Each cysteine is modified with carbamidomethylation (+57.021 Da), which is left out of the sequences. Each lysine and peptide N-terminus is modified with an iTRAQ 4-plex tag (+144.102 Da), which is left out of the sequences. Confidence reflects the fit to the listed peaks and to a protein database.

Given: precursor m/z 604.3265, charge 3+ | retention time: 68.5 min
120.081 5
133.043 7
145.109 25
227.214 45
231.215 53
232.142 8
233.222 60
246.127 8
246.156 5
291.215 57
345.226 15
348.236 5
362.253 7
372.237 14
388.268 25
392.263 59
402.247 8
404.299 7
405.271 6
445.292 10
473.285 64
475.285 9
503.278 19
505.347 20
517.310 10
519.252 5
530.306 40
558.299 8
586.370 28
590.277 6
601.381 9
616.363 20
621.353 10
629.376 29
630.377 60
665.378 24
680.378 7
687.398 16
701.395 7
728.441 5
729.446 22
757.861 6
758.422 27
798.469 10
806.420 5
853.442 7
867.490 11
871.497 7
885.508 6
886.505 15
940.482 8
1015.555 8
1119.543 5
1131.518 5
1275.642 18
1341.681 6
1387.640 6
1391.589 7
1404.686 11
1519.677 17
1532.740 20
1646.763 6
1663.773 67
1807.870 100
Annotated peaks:
y1	291.215
y2	392.263
y3	505.347
y4	665.378
y6	853.442
b1	232.142
b2	345.226
b3	473.285
b4	586.370
b5	701.395
b6	758.422
b7	871.497
b9	1015.555
a3	445.292
C(cam) immonium	133.043
cleaved tag	145.109
Putative IDs:
1. SIQIN(deam)GISGMCITK	very high, 99%
Elemental formula: C71[13C]6H135N19[15N]2O24S2 | Calculated monoisotopic mass: 1809.9572 Da | Mass error: +0.2 ppm | Matched intensity: 30% | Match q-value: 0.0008 | Source protein: Adenylosuccinate synthetase (purA, Q5F9J5) | Species: Neisseria gonorrhoeae | Order not fixed by the main ion series: none

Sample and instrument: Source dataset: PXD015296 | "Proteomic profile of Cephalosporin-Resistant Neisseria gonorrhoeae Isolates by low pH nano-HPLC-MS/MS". Sample species: Neisseria gonorrhoeae. Sample conditions: material: cells; medium: GC agar; time: 20 h growth; extract: whole-cell lysate, tryptic peptides; itraq channels: reference strain ATCC 49226 (114) and three cephalosporin-resistant clinical isolates (115, 116, 117). Cleavage enzyme: trypsin. The data come from Q Exactive.